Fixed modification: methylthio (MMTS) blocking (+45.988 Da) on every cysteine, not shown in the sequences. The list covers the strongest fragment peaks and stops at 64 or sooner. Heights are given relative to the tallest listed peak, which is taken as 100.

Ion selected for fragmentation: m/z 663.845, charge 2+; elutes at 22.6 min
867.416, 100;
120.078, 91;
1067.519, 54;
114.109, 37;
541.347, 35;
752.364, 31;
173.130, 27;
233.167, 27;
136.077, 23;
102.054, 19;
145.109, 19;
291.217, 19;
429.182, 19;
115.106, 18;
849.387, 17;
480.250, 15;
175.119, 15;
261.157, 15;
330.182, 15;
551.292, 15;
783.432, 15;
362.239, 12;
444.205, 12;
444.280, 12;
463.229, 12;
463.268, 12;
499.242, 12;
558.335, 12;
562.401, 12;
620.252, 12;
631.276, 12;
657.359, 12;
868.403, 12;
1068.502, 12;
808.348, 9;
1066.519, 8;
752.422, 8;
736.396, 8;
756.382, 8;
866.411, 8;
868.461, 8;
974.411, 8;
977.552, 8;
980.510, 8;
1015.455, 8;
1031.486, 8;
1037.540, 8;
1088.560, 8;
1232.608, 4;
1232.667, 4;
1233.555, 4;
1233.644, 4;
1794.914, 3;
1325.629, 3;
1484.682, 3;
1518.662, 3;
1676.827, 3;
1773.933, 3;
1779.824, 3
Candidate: FLSLNSNAFTGR
Probability correct: 99%
Lower-ranked matches: none close
Modifications: none | Formula: C59H91N17O18 | Monoisotopic mass: 1325.6728 Da | Backbone bonds with an ion: 6 of 11 | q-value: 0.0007
Matched peaks: 120.078 -> a1, 752.364 -> y7, 233.167 -> a2, 849.387 -> y8-NH3, 480.250 -> y4, 175.119 -> y1, 261.157 -> b2, 330.182 -> b3-H2O, 551.292 -> y5, 463.229 -> y4-NH3, 1066.519 -> y10, 866.411 -> y8

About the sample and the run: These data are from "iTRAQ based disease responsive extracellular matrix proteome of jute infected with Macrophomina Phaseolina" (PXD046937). In terms of species, the sample is from Corchorus olitorius. The sample: run type: fraction series; material: seedling extracellular matrix; extract: CaCl2-extracted cell wall proteins; itraq mix: uninfected control (114), Macrophomina phaseolina infected 24 h (115), 48 h (116), 96 h (117); fraction: SCX fraction 8. The proteins underwent trypsin digestion. These spectra were measured on TripleTOF 6600.